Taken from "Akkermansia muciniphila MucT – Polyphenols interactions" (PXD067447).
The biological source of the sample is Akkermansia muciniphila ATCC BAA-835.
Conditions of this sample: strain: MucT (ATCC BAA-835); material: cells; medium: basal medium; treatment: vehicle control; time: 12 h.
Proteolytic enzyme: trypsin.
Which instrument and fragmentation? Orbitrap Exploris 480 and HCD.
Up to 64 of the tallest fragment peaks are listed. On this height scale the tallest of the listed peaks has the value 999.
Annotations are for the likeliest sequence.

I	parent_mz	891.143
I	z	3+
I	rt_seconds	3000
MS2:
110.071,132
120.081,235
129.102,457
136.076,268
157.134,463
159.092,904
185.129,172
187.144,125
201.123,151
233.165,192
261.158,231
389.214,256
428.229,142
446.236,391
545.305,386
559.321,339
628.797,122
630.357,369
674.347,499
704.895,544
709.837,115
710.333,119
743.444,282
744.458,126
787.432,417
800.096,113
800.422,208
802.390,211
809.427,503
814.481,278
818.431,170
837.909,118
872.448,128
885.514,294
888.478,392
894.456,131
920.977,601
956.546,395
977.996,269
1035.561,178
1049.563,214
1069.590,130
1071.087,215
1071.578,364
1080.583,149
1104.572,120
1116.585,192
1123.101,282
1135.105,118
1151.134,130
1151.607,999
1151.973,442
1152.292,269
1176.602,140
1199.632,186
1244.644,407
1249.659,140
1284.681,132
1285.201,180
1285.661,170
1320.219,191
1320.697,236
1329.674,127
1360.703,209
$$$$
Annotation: y3 = 389.214, y5 = 559.321, y6 = 630.357, y7 = 743.444, y8 = 814.481, y9 = 885.514, y10 = 956.546, b2 = 185.129, b4 = 428.229, y1-H2O = 129.102, a2 = 157.134, immonium F = 120.081, immonium Y = 136.076, immonium W = 159.092
Peptide matches:
#1 AIWGFN(-17.03)GTERPGAVYLAAALAGLNQK | very weak
Precursor neutral mass: 2670.407 Da